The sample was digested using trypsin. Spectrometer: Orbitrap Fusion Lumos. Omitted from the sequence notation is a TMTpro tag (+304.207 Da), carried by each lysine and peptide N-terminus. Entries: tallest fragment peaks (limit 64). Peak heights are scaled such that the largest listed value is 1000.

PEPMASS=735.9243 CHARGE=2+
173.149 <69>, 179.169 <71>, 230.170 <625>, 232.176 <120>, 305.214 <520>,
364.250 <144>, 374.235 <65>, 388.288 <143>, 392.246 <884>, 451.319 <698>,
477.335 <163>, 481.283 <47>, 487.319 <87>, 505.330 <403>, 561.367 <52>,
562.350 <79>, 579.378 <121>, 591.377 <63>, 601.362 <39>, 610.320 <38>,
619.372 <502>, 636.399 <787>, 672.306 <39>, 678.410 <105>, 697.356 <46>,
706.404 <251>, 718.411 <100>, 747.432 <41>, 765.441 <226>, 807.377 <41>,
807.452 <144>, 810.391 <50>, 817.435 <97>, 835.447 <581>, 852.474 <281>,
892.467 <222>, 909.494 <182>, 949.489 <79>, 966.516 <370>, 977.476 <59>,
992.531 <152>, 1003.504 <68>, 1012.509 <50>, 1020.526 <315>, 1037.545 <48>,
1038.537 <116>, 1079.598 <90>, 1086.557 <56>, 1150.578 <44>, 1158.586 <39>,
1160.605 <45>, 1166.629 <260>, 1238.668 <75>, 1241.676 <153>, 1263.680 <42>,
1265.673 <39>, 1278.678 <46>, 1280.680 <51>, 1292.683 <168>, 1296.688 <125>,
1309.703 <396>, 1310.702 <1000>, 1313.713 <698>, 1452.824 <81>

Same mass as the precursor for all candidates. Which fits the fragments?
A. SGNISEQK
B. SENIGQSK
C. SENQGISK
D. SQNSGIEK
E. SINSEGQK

Candidate E, SINSEGQK.

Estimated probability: 0.99
Interpreted peaks:
b1: 392.246
y3: 636.399
y1: 451.319
b5: 835.447
tag ion: 305.214
b3: 619.372
b2: 505.330
y6: 966.516
b7: 1020.526
y5: 852.474
b4: 706.404
y4: 765.441
b6: 892.467
a2: 477.335
a7: 992.531
a1: 364.250
a5: 807.452
y2: 579.378
a4: 678.410
b5-18: 817.435
y7: 1079.598
b2-18: 487.319
y6-17: 949.489
y2-17: 562.350
b7-17: 1003.504
a3: 591.377
y2-18: 561.367
y4-18: 747.432
b3-18: 601.362